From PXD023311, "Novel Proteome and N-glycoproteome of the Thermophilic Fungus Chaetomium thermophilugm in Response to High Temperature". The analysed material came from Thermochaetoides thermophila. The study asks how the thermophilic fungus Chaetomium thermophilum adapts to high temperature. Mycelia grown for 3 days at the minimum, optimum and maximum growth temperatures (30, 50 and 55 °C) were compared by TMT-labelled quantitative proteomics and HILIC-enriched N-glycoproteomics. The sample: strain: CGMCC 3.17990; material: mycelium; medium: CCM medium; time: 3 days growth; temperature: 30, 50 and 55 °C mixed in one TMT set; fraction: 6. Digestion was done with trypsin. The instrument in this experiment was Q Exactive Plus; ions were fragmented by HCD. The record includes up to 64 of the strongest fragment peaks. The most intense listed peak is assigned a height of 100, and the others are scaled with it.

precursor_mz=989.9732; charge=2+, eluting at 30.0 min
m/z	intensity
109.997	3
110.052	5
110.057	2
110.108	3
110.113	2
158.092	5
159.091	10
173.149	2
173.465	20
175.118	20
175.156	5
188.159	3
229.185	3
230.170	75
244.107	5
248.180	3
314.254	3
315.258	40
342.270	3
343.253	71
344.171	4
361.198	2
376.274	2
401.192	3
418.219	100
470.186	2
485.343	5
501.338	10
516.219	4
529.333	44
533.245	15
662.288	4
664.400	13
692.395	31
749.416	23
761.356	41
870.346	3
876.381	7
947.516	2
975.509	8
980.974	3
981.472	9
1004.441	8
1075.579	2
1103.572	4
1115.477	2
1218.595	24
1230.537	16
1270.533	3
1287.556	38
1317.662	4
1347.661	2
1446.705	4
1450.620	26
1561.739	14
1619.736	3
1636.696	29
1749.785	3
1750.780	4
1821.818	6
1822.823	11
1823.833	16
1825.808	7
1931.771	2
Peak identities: y_1 +R = 175.118, y_2 +W = 361.198, y_3 +G = 418.219, y_4 +D = 533.245, y_5 +E = 662.288, y_6 +V = 761.356, y_7 +D = 876.381, y_8 +Q = 1004.441, y_10 +PE = 1230.537, y_11 +G = 1287.556, y_12 +Y = 1450.620, y_13 +W = 1636.696, b_1 +(tmt)-I = 343.253, b_2 +W = 529.333, b_3 +Y = 692.395, b_4 +G = 749.416, b_6 +PE = 975.509, b_7 +Q = 1103.572, b_8 +D = 1218.595, b_9 +V = 1317.662, b_10 +E = 1446.705, b_11 +D = 1561.739, y_1-NH3 = 158.092, y_2-NH3 = 344.171, y_3-NH3 = 401.192, y_4-NH3 = 516.219, y_9-H2O = 1115.477, y_11-NH3 = 1270.533, a_1 = 315.258, a_2 = 501.338, a_3 = 664.400, a_6 = 947.516, a_7 = 1075.579, precursor-H2O++ = 980.974, precursor-NH3++ = 981.472, int GW = 244.107, int PEQD = 470.186, imm. W = 159.091, tag ion = 230.170
ID: (tmt)-IWYGPEQDVEDGWR
Match probability: 99%
Modifications: a TMT 6/10/11-plex tag on the N-terminus; Calculated monoisotopic mass: 1977.9424 Da; Mass error: -5.3 ppm; Bond coverage: 12 of 13; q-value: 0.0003; Protein: Uncharacterized protein (CTHT_0064040, G0SEK2); Protein positions: 151-164; Protein's organism: Chaetomium thermophilum